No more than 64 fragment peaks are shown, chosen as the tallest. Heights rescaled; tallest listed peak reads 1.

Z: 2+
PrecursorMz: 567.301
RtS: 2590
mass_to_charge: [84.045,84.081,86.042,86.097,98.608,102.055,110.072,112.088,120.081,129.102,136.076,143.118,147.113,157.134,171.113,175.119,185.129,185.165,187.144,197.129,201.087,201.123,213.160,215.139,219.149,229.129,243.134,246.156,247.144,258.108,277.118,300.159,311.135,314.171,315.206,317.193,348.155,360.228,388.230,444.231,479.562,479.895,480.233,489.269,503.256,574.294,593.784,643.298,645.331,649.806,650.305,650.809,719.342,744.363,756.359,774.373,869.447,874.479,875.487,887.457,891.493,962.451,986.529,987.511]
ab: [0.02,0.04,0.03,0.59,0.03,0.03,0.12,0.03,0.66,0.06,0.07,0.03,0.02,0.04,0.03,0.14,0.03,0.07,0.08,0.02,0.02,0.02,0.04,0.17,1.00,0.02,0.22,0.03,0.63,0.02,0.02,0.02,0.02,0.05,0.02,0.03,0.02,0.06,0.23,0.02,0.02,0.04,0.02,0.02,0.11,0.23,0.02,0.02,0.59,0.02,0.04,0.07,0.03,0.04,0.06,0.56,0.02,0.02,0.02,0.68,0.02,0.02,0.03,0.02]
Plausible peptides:
- FVIEAADAAAR (almost certain)
PTMs: none | Elemental formula: C50H80N14O16 | Explained intensity: 85% | Bond coverage: 10 of 10 | Protein match: Iron-sulfur cluster carrier protein (Pden_0581, A1AZJ9) | Species: Paracoccus denitrificans
Annotated peaks:
84.045: imm E-H2O
86.097: imm L/I
102.055: imm E
112.088: imm R-NH3
120.081: imm F
175.119: y1
185.165: internal VI-CO
201.087: internal EA
213.160: internal VI
215.139: internal IE-CO
219.149: a2
229.129: y2-NH3
243.134: internal IE
246.156: y2
247.144: b2
258.108: internal AAD
314.171: internal IEA
317.193: y3
360.228: b3
388.230: y4
444.231: y9²⁺
489.269: b4
503.256: y5
574.294: y6
645.331: y7
756.359: y8-H2O
774.373: y8
869.447: y9-H2O
887.457: y9
986.529: y10

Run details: The sample was taken from Paracoccus denitrificans SD1. The sample: material: cells. The protease here was trypsin. Tandem mass spectra were obtained on Orbitrap Exploris 480 by means of HCD fragmentation.